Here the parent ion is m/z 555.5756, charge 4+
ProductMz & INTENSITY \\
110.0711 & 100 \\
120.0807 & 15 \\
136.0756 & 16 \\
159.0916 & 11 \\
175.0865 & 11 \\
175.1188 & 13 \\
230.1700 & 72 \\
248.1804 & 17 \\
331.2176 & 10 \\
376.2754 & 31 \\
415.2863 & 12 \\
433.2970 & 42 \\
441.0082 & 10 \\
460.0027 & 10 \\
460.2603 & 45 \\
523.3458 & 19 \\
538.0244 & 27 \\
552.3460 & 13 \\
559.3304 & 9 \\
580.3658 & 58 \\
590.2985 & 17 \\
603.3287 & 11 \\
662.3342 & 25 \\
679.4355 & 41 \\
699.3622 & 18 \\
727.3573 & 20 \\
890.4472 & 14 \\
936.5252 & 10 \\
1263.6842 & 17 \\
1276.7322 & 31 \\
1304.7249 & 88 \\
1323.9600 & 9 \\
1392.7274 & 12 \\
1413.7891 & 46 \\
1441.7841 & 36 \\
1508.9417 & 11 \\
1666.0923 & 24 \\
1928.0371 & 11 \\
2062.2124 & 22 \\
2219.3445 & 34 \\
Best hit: [TMT6plex]-TEW[Oxidation]LDGK[TMT6plex]HVVFGK[TMT6plex]
Conf.: high
Calculated mass: 2218.2719 Da; Backbone bonds with an ion: 10 of 12; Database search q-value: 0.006; Precursor neutral mass: 2218.273 Da; Residues whose order the peaks leave open: L4-D5, G6-K7
Marked peaks: H immonium 110.07, F immonium 120.08, W immonium 159.09, whole tag 230.17, b1 331.22, y1 376.28, y2-H2O 415.29, y2 433.30, b2 460.26, GK[TMT6plex]H internal 552.35, y3 580.37, b3 662.33, y4 679.44, b5 890.45, y12-NH3++ 936.53, a7 1276.73, b7 1304.72, a8 1413.79, b8 1441.78

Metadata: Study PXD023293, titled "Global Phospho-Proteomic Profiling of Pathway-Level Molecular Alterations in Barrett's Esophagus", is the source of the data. Source species: Homo sapiens. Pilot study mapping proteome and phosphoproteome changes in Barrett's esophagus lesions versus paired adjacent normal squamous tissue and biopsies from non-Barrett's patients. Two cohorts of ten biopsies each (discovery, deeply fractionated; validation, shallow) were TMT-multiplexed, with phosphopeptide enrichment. Sample conditions: material: esophageal biopsy; multiplexed: Barrett's esophagus, paired adjacent normal and non-Barrett's control biopsies. Digestion was done with trypsin. The peptides were measured on Q Exactive HF-X. The peak lists were processed by MaxQuant, which moves fragments of known charge to their 1+ m/z.